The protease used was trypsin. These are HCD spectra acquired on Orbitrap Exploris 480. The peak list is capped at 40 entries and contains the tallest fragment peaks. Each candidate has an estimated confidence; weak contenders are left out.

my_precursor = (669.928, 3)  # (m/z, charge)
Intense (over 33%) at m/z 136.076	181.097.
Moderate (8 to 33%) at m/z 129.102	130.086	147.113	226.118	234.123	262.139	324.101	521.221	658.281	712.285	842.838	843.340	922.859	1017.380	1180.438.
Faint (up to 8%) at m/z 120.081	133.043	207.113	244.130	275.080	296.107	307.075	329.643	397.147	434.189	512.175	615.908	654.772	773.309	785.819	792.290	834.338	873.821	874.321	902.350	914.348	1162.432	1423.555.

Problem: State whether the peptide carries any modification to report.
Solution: Yes. Present: carbamidomethylation on C2.

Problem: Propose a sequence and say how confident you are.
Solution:
1. YC[+57.0215]NFDKYDEDHSGDDK (prob. 0.99)

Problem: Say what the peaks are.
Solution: imm(Y) (136.076), y2 (262.139), y1-H2O (129.102), y5 (521.221), b2 (324.101), y10 (1180.438), y1 (147.113), y9 (1017.380), y14++ M+1 (843.340), y6 (658.281), y15++ (922.859), y1-NH3 (130.086), y14++ (842.838), y12++ (712.285), internal C[+57.0215]N (275.080), a2 (296.107), y10-H2O (1162.432), imm(F) (120.081), y11++ (654.772), b14++ M+1 (874.321), y7 (773.309), y8 (902.350), y2-H2O (244.130), y4 (434.189), y12 (1423.555), y13++ (785.819), y15-NH3++ (914.348), b14++ (873.821), y6++ (329.643), imm(C(cam)) (133.043), internal DHSG (397.147)